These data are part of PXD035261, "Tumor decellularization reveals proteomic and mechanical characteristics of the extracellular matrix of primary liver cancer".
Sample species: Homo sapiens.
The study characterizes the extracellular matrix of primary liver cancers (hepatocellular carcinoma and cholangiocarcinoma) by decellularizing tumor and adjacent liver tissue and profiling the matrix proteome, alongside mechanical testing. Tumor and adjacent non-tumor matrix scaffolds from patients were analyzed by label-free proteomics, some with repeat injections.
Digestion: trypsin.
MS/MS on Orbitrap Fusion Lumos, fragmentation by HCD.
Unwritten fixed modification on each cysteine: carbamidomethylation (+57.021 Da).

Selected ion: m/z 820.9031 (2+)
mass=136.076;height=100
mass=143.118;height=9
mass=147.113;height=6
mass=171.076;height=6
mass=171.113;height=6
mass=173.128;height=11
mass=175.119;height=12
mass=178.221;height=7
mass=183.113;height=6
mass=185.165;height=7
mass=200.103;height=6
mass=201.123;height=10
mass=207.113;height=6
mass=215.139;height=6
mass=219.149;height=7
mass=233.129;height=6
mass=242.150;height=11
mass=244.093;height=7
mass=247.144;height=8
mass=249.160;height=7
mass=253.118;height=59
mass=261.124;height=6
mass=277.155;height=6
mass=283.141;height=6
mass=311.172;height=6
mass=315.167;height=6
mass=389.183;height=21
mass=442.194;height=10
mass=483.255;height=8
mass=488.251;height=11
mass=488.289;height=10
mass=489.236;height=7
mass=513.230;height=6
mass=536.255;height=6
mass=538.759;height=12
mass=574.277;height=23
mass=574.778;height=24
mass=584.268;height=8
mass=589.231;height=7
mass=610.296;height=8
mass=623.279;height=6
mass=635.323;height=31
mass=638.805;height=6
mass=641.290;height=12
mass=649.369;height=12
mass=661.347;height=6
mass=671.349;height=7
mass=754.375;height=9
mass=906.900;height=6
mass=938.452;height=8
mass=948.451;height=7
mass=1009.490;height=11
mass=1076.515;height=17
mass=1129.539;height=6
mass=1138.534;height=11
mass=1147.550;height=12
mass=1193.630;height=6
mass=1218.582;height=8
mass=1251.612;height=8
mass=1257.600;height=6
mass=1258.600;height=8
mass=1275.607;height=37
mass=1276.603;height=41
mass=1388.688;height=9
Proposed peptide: VFLQM[Oxidation]PSEQAAGLYA (0.99)
Mods: oxidation on M5
Molecular formula: C74H113N17O23S
Theoretical neutral mass: 1639.7916 Da
Explained intensity: 59%
Protein match: Collagen alpha-1(VIII) chain (COL8A1, P27658)
Protein positions: 714-728
Stretches of unproven order: V1-F2, L3-Q4, P6-E8, Y14-A15
Ion assignments:
253.118 → y2
247.144 → b2
488.289 → b4
635.323 → b5
948.451 → b8
1076.515 → b9
1147.550 → b10
1218.582 → b11
1275.607 → b12
1388.688 → b13
1129.539 → b10-H2O
1257.600 → b12-H2O
219.149 → a2
143.118 → int(GL-CO)
171.113 → int(GL)
200.103 → int(QA)
242.150 → int(LQ)
249.160 → int(LY-CO)
277.155 → int(LY)
389.183 → int(LQM[Oxidation])
442.194 → int(PSEQ)
513.230 → int(PSEQA)
536.255 → int(FLQM[Oxidation])
584.268 → int(PSEQAA)
136.076 → immonium Y
1258.600 → b12-H2O 13C
1276.603 → b12 13C